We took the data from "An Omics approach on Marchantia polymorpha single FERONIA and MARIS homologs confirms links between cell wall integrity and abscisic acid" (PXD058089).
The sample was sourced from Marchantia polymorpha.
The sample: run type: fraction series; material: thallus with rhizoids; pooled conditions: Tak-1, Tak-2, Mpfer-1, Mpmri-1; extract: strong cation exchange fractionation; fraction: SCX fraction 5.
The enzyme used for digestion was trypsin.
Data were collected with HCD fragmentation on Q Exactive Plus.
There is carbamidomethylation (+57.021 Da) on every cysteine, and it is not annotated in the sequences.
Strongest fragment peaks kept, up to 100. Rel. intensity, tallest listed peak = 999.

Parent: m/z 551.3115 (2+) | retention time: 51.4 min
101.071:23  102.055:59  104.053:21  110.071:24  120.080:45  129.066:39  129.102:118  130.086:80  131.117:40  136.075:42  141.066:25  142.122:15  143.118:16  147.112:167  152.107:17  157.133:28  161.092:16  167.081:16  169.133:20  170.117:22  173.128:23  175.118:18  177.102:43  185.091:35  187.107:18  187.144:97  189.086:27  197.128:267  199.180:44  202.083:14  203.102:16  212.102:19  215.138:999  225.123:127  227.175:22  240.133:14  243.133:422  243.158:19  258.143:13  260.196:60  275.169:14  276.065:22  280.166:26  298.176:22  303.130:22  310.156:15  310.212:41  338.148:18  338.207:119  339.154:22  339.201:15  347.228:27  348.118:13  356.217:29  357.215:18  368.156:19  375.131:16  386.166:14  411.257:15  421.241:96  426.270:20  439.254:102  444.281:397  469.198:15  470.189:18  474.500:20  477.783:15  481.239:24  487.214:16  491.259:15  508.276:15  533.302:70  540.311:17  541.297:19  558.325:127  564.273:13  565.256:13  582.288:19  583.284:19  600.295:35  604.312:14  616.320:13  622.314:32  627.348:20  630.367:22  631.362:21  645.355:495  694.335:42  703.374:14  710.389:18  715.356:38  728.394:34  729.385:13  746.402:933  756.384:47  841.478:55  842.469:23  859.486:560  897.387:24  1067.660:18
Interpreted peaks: y1 147.112, y2 260.196, y3 347.228, y4 444.281, y5 558.325, y6 645.355, y7 746.402, y8 859.486, b2 243.133, b3 356.217, y1-18 129.102, y1-17 130.086, y4-18 426.270, y5-18 540.311, y5-17 541.297, y6-18 627.348, y7-18 728.394, y8-18 841.478, y8-18(2+) 421.241, y9-18(2+) 477.783, b2-18 225.123, b3-18 338.207, b4-18 439.254, a1 102.055, a2 215.138, int(TS-28) 161.092, int(PS-18) 167.081, int(PS) 185.091, int(TS) 189.086, int(LL-28) 199.180, int(SN) 202.083, int(NP) 212.102, int(LL) 227.175, int(PSL-18) 280.166, int(PSL) 298.176, int(TSN) 303.130, int(SNPS) 386.166
Leading candidate: ELLTSNPSLK
Match confidence: moderate, 80%
Lower-ranked matches: EILTSNPSLK, very low, 15%
The sequence fits with Ile and with Leu.